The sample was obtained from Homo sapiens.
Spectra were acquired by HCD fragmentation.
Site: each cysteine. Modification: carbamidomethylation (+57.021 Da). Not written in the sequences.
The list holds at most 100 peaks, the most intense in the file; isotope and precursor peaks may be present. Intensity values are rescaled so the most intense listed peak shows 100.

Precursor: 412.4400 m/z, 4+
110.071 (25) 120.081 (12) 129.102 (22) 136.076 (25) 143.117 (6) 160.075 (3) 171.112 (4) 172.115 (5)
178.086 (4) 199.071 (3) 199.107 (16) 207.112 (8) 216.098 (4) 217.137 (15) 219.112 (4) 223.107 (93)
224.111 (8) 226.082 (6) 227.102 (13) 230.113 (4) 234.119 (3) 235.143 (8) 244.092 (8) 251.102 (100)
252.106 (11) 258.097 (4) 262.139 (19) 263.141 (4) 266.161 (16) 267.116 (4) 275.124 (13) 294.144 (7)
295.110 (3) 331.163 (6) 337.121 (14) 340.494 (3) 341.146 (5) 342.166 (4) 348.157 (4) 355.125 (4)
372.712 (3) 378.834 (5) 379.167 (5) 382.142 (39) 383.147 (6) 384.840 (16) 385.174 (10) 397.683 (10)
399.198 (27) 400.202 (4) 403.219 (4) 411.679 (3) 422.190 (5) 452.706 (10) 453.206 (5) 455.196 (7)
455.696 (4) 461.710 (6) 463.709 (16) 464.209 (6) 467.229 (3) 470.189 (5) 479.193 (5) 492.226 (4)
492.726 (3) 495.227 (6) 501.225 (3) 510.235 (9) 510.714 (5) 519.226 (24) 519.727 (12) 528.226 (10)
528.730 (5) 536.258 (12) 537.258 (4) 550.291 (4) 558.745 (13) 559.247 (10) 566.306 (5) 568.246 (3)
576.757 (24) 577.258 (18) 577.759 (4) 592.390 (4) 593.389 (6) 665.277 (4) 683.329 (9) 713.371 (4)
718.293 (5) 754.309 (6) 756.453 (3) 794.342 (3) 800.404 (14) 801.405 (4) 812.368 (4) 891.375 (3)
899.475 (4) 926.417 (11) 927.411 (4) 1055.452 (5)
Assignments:
110.071 → immonium H
120.081 → immonium F
136.076 → immonium Y
199.107 → internal PE-CO
216.098 → internal EN-CO
223.107 → a2
224.111 → a2 isotope
226.082 → internal EN-H2O
227.102 → internal PE
244.092 → internal EN
251.102 → b2
252.106 → b2 isotope
262.139 → y2
263.141 → y2 isotope
266.161 → internal HK
267.116 → internal YM-CO
275.124 → internal HH
295.110 → internal YM
341.146 → internal PEN
342.166 → y5^2+
382.142 → b3
383.147 → b3 isotope
384.840 → y9^3+
385.174 → y9^3+ isotope
397.683 → y6-H2O^2+
399.198 → y3
400.202 → y3 isotope
403.219 → internal HHK
422.190 → internal FHH
455.196 → y7-NH3^2+
455.696 → y7-NH3^2+ isotope
463.709 → y7^2+
464.209 → y7^2+ isotope
467.229 → a4
470.189 → internal PENE
495.227 → b4
519.226 → y4-NH3
528.226 → y8^2+
528.730 → y8^2+ isotope
536.258 → y4
537.258 → y4 isotope
550.291 → internal FHHK
568.246 → y9-NH3^2+
576.757 → y9^2+
577.258 → y9^2+ isotope
577.759 → y9^2+ 2nd isotope
683.329 → y5
754.309 → internal PENEFH
812.368 → y6
926.417 → y7
1055.452 → y8
Rank 1: SYMIPENEFHHKD [90%]
Mods: none; Formula: C73H103N19O23S; Calculated mass: 1645.7195 Da; Precursor error: +6.9 ppm; Explained intensity: 70%; Protein match: THO complex subunit 2 (THOC2, Q8NI27); Taxon: Homo sapiens; Precursor neutral mass: 1645.731 Da; Order taken from the database: S1-Y2, K12-D13